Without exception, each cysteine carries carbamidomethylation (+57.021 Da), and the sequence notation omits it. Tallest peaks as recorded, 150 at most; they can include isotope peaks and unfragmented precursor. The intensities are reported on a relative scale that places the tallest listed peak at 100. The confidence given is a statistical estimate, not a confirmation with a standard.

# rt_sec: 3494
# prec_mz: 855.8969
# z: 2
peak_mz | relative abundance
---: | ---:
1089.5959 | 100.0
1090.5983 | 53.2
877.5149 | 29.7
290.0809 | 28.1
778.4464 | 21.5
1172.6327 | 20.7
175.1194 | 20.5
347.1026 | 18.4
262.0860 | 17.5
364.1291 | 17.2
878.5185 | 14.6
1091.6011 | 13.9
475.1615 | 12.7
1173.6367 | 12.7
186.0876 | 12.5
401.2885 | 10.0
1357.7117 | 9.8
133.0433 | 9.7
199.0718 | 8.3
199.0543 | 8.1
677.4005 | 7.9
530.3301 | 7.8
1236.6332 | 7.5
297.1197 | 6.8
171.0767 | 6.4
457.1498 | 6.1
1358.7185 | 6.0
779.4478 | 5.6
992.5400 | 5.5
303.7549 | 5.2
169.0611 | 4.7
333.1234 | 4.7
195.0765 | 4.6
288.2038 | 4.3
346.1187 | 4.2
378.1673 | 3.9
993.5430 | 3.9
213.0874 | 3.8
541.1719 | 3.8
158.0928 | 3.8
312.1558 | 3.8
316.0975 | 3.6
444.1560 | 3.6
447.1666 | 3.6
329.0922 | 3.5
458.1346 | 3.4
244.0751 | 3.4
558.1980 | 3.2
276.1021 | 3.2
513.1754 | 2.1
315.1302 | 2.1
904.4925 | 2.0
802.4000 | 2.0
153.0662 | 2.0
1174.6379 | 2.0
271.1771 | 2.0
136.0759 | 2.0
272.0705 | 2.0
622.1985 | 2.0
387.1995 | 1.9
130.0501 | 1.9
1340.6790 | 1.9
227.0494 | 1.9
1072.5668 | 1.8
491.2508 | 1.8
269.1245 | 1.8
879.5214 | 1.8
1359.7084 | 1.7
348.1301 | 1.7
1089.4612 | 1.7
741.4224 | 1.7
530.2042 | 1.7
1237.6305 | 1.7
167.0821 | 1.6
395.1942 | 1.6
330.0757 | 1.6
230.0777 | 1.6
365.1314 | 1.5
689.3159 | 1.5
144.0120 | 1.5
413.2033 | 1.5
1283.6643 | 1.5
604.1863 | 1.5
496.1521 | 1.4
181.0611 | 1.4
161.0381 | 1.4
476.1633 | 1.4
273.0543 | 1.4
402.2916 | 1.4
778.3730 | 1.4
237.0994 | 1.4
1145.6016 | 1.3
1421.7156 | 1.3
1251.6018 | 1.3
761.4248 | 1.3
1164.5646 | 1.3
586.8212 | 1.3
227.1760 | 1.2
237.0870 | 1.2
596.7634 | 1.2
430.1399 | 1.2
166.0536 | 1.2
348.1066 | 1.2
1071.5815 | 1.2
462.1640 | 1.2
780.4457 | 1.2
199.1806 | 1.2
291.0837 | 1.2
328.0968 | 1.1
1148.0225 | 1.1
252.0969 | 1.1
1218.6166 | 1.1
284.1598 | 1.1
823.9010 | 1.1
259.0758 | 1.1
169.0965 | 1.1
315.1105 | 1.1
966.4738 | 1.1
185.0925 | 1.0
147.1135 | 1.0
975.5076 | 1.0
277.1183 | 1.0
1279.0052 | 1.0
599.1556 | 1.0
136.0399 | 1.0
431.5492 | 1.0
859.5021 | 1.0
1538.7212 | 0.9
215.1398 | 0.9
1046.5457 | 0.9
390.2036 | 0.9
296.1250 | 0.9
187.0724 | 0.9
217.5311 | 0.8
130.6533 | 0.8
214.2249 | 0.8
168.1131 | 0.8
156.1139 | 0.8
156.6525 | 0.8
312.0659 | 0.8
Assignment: CEGQM[+15.9949]PDVTFELLR
Assignment confidence: 99%
PTMs: oxidation on M5
Formula: C72H115N19O25S2
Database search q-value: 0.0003
Protein: Alpha-1-B glycoprotein (A1BG, F6VJR6)
Residues: 433-446
Protein's organism: Equus caballus
Neutral mass: 1709.779 Da
Explained peaks: 1089.5959 y9, 1090.5983 y9 iso1, 877.5149 y7, 290.0809 b2, 778.4464 y6, 1172.6327 y10-CH4SO, 175.1194 y1, 347.1026 b3, 262.0860 a2, 878.5185 y7 iso1, 1091.6011 y9 iso2, 475.1615 b4, 1173.6367 y10-CH4SO iso1, 186.0876 int(GQ), 401.2885 y3, 1357.7117 y12-CH4SO, 133.0433 a1, 677.4005 y5, 530.3301 y4, 1236.6332 y10, 297.1197 int(EGQ-H2O), 457.1498 b4-H2O, 1358.7185 y12-CH4SO iso1, 779.4478 y6 iso1, 992.5400 y8, 169.0611 int(EG-H2O), 333.1234 int(GQM[+15.9949]), 288.2038 y2, 378.1673 int(TFE), 993.5430 y8 iso1, 213.0874 int(PD), 158.0928 y1-NH3, 312.1558 int(PDV), 447.1666 a4, 329.0922 b3-H2O, 458.1346 b4-NH3, 558.1980 b5-CH4SO, 276.1021 int(QM[+15.9949]), 315.1302 int(EGQ), 1174.6379 y10-CH4SO iso2, 271.1771 y2-NH3, 272.0705 b2-H2O, 622.1985 b5, 1072.5668 y9-NH3, 491.2508 int(TFEL), 879.5214 y7 iso2, 1237.6305 y10 iso1, 689.3159 int(PDVTFE), 413.2033 int(PDVT), 604.1863 b5-H2O, 476.1633 b4 iso1, 402.2916 y3 iso1, 1421.7156 y12, 761.4248 y6-NH3, 227.1760 int(LL), 348.1066 b3 iso1, 1071.5815 y9-H2O, 462.1640 int(EGQM[+15.9949]), 780.4457 y6 iso2, 199.1806 int(LL-CO), 291.0837 b2 iso1, 1218.6166 y10-H2O, 823.9010 prec-CH4SO++, 185.0925 int(PD-CO), 975.5076 y8-NH3, 277.1183 int(FE), 859.5021 y7-H2O, 390.2036 int(FEL), 187.0724 int(EG)

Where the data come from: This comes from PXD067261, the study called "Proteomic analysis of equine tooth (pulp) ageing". This one is from Equus caballus. Sample details: material: dental pulp of cheek tooth; extract: guanidine hydrochloride extract. Cleavage enzyme: trypsin. The mass spectrometer used for acquisition was Q Exactive HF.